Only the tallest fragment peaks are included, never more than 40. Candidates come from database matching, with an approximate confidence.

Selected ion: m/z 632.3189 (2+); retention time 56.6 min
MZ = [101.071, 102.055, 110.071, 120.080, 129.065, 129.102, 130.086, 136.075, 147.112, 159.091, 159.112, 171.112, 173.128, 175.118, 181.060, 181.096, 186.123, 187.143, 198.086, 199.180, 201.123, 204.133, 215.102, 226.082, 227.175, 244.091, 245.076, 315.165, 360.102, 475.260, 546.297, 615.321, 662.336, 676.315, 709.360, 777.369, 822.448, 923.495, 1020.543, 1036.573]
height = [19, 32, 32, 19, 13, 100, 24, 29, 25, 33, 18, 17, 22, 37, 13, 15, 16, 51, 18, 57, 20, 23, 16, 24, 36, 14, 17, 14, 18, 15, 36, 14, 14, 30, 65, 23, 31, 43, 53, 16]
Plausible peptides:
1) QDPTLYASNVR (confidence 99%)
Modifications: none; Molecular formula: C54H86N16O19; Precursor mass error: -1.8 ppm; Intensity explained: 33%; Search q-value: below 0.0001; From protein: Sulfhydryl light chain (MEDL_3113, A0A8S3PY01); Location: 262-272; Taxon: Mytilus edulis; Measured neutral mass: 1262.623 Da; Residues the ladder does not order: Q1-D2, S8-V10
Fragment annotation: 101.071 = a1, 136.075 = imm(Y), 175.118 = y1, 226.082 = b2-H2O, 244.091 = b2, 475.260 = y4, 546.297 = y5, 709.360 = y6, 822.448 = y7, 923.495 = y8, 1020.543 = y9

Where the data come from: The sample derives from Mytilus edulis. Sample conditions: material: digestive gland mitochondria; extract: phosphoprotein enrichment; treatment: normoxic control. Proteins were cut into peptides with trypsin. Mass spectrometer: Q Exactive.